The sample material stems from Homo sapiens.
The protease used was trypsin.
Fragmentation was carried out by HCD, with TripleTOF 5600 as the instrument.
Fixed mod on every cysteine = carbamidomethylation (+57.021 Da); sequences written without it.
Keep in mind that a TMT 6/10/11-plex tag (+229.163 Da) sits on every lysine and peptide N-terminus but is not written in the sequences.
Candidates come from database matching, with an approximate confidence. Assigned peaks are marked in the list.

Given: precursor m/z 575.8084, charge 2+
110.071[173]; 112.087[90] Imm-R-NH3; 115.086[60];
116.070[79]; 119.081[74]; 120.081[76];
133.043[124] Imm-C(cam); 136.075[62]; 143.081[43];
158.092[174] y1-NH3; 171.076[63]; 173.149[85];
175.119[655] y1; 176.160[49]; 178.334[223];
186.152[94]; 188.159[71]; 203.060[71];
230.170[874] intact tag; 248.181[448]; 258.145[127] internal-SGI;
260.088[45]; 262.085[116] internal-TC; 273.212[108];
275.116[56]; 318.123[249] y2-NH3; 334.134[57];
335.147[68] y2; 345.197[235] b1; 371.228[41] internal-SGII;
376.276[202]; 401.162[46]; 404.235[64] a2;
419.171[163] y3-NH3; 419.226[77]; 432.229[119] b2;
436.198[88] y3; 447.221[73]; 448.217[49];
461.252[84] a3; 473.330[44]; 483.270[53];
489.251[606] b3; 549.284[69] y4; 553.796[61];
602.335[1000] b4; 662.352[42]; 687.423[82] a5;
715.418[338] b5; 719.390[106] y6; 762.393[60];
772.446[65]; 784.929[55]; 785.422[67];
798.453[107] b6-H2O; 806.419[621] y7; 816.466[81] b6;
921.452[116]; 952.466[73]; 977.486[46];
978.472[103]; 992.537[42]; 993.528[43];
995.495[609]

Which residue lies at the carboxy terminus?
Arginine, symbol R.

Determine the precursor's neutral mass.
The neutral mass is 1149.602 Da, from (m/z − 1.00728) × 2.

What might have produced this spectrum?
1. DSGIITCR [0.99]

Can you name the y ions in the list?
y1, y2, y3, y4, y6 and y7.

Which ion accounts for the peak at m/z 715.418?
m/z: 715.418 | Ion: b5 | Description: the first 5 residues (DSGII), charge 1+

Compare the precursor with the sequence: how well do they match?
Taking 575.8080 as the calculated m/z, the error equals +0.7 ppm.

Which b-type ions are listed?
b1, b2, b3, b4, b5 and b6.